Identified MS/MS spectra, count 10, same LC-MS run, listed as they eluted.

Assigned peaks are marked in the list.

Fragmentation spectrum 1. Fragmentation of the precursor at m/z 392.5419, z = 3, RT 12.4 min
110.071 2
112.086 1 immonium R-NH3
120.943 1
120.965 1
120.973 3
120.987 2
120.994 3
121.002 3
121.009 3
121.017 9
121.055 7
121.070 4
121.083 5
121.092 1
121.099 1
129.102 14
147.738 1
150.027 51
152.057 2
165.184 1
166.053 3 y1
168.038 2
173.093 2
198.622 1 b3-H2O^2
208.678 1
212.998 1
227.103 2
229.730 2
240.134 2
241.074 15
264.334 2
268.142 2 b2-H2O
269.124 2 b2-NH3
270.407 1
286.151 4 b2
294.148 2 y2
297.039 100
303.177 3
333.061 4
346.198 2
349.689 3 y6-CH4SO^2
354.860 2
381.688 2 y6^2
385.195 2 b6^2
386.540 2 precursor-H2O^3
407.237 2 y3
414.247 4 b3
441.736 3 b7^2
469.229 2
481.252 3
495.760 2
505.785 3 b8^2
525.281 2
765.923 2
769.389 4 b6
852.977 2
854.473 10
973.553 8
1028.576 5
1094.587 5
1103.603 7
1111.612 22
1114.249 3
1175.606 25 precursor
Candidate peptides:
#1 REKPEEIKM[Oxidation] (confidence 90%)

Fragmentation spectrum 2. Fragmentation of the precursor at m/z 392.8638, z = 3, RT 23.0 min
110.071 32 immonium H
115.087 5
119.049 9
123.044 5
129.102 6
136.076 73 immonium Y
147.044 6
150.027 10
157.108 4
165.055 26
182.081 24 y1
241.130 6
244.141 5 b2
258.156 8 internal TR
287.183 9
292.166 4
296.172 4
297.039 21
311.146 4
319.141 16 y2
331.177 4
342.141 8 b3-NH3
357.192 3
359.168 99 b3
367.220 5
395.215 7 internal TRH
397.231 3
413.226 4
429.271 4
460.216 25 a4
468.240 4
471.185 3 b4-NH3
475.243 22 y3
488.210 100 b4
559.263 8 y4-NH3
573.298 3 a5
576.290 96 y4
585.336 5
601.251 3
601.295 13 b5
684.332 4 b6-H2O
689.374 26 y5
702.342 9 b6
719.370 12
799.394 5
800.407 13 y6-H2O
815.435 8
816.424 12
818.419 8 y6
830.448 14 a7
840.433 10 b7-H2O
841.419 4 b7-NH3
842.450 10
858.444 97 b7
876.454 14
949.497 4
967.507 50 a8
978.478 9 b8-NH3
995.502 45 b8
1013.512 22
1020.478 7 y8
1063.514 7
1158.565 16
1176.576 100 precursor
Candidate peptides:
#1 RSDELTRHY (confidence 99%)

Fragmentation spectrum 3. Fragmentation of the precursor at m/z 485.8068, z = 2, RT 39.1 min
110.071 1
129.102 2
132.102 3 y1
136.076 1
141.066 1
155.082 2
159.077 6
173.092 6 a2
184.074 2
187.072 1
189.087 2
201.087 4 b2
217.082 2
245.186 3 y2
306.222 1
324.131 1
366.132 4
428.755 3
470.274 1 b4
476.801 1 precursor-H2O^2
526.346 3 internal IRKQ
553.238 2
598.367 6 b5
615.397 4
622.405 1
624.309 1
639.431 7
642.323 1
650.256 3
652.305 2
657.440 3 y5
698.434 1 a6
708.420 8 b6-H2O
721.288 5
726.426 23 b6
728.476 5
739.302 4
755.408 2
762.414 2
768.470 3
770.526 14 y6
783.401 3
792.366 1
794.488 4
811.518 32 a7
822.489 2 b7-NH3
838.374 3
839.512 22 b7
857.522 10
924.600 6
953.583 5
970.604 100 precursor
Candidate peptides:
#1 AEIRKQIL (confidence 99%)

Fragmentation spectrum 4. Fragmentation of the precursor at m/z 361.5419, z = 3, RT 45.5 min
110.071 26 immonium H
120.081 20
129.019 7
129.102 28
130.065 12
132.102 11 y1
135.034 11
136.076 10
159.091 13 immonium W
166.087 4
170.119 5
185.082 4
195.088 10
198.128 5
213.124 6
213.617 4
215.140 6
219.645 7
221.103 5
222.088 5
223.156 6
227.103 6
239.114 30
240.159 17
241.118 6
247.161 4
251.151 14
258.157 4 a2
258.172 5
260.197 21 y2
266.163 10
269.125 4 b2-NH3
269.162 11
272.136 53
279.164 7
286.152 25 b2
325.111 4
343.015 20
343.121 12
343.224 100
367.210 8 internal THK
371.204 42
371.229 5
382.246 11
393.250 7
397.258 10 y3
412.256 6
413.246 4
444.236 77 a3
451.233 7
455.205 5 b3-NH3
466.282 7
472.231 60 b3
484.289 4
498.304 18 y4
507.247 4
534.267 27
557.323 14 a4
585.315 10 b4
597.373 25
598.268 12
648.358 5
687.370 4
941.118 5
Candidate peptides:
#1 REWITHKL (confidence 99%)

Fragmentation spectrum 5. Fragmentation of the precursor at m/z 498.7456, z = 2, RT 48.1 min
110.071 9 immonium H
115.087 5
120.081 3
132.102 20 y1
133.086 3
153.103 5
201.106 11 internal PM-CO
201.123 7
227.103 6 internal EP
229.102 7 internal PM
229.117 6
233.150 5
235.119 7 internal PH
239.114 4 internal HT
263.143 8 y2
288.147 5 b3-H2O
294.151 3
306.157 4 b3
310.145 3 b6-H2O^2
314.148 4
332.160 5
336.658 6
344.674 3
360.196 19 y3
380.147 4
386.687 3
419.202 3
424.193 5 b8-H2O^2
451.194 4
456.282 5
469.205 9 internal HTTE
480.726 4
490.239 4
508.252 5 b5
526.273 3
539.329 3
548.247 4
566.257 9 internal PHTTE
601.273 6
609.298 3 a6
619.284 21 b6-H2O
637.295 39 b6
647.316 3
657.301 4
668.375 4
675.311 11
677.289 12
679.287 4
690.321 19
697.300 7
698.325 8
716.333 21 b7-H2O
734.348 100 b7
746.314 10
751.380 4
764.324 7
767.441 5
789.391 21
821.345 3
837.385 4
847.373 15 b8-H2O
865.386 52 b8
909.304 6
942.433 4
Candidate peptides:
#1 APHTTEPML (confidence 99%)

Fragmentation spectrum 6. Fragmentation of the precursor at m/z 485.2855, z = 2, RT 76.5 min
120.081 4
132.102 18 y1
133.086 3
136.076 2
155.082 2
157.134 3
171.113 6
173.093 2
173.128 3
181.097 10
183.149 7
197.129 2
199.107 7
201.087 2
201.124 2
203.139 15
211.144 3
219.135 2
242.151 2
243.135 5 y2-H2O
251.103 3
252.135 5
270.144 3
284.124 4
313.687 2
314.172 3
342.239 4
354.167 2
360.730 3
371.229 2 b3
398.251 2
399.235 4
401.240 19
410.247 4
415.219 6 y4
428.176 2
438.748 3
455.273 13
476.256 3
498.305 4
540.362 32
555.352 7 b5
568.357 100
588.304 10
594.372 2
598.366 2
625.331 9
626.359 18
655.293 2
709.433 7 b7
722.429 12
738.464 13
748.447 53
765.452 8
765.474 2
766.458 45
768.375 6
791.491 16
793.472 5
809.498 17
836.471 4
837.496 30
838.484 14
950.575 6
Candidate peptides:
#1 KELALPGEL (confidence 85%)

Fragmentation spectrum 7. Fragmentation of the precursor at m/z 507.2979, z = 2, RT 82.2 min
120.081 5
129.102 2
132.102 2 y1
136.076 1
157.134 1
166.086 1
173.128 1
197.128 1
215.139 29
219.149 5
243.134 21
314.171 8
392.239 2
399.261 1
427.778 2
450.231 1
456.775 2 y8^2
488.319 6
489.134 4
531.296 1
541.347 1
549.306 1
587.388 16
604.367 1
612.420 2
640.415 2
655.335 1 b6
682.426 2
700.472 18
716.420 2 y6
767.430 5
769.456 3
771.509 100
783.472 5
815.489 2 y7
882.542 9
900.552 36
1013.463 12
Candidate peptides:
#1 TPVDLEVKL (confidence 90%)
Another precursor seems to contribute: IEALVRTVL/2 at m/z 507.32, with b2 243.134, b3 314.171, y4 488.319, y5 587.388, b6 682.426, y6 700.472, y7 771.509, b7 783.472, b8 882.542, y8 900.552

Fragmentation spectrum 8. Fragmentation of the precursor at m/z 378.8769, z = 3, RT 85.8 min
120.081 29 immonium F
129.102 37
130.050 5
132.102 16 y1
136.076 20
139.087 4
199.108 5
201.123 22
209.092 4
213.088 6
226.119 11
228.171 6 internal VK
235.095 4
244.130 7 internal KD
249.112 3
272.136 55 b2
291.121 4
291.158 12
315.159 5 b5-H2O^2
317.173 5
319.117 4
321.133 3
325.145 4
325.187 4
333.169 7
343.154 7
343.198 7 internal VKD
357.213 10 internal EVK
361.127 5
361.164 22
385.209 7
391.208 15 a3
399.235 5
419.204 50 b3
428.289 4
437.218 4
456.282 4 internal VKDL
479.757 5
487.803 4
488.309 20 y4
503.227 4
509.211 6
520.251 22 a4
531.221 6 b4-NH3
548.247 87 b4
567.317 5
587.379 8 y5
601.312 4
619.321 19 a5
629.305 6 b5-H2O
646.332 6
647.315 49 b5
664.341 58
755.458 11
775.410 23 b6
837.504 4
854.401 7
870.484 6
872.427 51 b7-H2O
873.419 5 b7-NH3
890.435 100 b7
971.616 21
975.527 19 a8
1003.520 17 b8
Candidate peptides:
#1 RDFEVKDLL (confidence 99%)

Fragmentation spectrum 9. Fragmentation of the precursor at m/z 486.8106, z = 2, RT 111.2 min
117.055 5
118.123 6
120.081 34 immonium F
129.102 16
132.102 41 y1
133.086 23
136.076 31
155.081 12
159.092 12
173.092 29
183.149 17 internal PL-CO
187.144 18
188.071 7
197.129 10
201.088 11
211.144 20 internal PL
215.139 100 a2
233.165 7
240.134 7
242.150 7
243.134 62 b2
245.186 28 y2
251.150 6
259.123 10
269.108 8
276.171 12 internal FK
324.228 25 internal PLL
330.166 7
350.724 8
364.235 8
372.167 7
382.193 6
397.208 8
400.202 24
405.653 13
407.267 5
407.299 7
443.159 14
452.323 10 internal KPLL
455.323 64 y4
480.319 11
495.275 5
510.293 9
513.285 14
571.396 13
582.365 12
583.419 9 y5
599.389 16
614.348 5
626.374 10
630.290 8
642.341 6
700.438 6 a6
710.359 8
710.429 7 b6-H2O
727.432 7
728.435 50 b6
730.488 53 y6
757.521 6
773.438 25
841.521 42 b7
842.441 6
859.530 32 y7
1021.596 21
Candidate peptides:
#1 LEFKPLLL (confidence 99%)

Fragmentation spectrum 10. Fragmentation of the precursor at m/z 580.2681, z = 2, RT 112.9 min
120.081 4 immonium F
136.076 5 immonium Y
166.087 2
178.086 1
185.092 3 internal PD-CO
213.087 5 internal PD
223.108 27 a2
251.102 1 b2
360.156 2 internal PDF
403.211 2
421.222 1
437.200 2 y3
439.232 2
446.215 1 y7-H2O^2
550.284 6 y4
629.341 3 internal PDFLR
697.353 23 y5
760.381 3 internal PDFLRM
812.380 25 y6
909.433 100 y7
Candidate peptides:
#1 SYPDFLRMM (confidence 99%)

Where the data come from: Organism of origin: Homo sapiens. Recorded for this sample: material: primary tumor tissue (large intestine); clinical group: colorectal adenocarcinoma; extract: HLA class I peptides (W6/32 immunoprecipitation). The workflow contained no protease digestion step. Measured on Orbitrap Ascend.